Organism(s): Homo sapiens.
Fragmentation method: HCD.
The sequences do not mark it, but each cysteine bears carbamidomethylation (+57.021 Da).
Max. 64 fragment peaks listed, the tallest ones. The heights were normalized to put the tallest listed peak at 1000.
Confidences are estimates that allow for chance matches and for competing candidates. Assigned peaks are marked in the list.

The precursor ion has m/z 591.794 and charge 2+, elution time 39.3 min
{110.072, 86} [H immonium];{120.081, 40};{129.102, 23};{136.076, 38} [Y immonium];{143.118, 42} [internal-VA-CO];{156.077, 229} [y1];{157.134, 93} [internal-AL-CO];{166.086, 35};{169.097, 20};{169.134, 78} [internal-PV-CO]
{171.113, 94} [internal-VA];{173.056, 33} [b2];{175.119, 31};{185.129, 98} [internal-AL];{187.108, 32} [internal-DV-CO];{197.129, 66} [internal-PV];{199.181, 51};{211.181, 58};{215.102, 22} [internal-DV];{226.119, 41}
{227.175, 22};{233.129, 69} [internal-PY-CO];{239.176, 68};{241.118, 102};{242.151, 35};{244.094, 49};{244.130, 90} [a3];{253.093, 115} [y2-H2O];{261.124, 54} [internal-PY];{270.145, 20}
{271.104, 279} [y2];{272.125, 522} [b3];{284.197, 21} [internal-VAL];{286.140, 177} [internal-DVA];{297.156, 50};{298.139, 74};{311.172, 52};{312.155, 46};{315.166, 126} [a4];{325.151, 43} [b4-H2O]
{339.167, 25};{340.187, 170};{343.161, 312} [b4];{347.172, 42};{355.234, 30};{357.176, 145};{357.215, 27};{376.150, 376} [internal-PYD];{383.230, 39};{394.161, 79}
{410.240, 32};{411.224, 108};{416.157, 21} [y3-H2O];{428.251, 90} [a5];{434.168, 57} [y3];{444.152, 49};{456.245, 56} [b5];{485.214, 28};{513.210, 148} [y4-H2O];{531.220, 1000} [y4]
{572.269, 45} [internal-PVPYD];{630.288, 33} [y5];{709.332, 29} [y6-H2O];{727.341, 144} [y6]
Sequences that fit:
1. GDVALPVPYDH | near certain
Calculated monoisotopic mass: 1181.5717 Da | Explained intensity: 75% | Backbone bonds with an ion: 9 of 10 | Taxon: Homo sapiens | Neutral mass: 1181.573 Da | Residues whose order the peaks leave open: G1-D2